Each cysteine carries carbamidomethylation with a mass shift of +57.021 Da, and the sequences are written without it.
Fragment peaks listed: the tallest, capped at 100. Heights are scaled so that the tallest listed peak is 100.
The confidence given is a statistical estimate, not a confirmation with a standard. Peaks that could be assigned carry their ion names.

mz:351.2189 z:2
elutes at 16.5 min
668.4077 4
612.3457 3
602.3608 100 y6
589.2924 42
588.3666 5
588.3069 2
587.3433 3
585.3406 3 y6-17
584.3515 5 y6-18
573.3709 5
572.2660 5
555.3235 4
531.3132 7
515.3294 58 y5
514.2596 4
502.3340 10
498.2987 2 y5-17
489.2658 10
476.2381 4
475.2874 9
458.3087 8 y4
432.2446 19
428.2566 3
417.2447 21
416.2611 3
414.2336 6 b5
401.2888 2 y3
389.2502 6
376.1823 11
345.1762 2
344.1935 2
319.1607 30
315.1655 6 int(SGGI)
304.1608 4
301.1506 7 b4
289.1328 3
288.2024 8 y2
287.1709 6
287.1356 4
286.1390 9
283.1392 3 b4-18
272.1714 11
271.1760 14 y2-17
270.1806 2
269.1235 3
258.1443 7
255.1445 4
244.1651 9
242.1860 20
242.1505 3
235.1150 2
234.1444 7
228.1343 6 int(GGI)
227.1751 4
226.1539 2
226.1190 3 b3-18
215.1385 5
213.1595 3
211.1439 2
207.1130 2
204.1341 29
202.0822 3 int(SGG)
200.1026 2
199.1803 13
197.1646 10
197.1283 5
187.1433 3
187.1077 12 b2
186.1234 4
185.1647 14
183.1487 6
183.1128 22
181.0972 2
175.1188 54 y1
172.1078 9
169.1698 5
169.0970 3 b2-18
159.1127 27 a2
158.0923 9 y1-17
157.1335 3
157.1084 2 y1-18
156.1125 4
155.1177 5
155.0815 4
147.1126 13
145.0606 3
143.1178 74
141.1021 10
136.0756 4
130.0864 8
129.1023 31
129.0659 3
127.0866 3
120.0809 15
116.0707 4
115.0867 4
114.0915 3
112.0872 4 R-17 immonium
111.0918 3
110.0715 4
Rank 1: VSGGILR - 99%
PTMs: none | Formula: C30H56N10O9 | Matched intensity: 35% | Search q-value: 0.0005 | Protein: Egl nine homolog 1 (EGLN1, Q9GZT9) | Location: 338-344 | Order not fixed by the main ion series: none

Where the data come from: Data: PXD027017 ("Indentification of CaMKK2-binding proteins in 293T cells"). This sample is of Homo sapiens origin. Sample details: strain: HEK293T; material: cells; genotype: Flag empty vector; treatment: pull-down control (Flag empty vector); extract: anti-Flag immunoprecipitate. Digestion protease: trypsin. Fragmentation by HCD; spectra measured on Q Exactive.